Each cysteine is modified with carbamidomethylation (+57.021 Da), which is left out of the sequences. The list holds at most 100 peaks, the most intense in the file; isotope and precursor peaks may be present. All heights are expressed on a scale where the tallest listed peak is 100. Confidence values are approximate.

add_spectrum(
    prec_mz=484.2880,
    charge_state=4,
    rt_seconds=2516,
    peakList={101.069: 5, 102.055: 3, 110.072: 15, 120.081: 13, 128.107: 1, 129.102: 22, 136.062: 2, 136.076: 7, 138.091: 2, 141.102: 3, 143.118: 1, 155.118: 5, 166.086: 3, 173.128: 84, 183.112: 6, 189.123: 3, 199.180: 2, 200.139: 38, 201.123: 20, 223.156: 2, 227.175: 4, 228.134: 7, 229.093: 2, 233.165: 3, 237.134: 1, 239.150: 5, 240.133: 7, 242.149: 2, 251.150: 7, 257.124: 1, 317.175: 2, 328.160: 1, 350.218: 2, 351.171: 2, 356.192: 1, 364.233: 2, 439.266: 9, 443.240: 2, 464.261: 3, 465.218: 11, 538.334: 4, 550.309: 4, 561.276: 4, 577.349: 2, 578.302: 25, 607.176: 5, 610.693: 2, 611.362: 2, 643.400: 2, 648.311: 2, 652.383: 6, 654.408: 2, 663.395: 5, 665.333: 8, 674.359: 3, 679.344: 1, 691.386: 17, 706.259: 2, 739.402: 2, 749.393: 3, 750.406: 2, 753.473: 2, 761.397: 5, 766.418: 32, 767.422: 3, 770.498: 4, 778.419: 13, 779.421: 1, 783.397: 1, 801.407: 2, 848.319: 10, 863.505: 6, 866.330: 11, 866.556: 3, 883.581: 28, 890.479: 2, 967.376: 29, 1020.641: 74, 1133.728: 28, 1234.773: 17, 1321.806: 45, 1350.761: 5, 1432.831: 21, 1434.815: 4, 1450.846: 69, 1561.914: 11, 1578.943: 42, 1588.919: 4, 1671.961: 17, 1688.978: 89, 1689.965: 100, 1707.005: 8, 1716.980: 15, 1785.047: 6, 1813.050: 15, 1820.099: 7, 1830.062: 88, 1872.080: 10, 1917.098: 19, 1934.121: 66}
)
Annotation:
  770.498 y7
  883.581 y8 +L
  1020.641 y9 +H
  1133.728 y10 +L
  1234.773 y11 +T
  1321.806 y12 +S
  1450.846 y13 +E
  1578.943 y14 +K
  1707.005 y15 +Q
  1820.099 y16 +I
  228.134 b2 +NI
  356.192 b3 +Q
  801.407 b7
  654.408 y6-NH3
  753.473 y7-NH3
  866.556 y8-NH3
  1432.831 y13-H2O
  1561.914 y14-NH3
  1688.978 y15-H2O
  783.397 b7-H2O
  1785.047 b15-NH3
  200.139 a2
  1934.121 parent
  223.156 internal LH-CO
  242.149 internal IQ
  251.150 internal LH
  350.218 internal HLV
  364.233 internal LHL
  101.069 imm Q
  102.055 imm E
  110.072 imm H
Putative IDs:
  NIQKESTLHLVLRLRGG	very high, 99%
Calculated monoisotopic mass: 1933.1221 Da
Mass error: +0.4 ppm
Explained intensity: 46%
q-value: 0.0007
Measured neutral mass: 1933.123 Da

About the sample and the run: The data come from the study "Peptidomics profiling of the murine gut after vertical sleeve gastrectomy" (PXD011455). The sample was sourced from Mus musculus. Sample conditions: extract: 80% acetonitrile supernatant, HLB solid phase extraction, reduced and alkylated peptides. Enzyme field: none; sample not digested. Spectra were acquired on Q Exactive.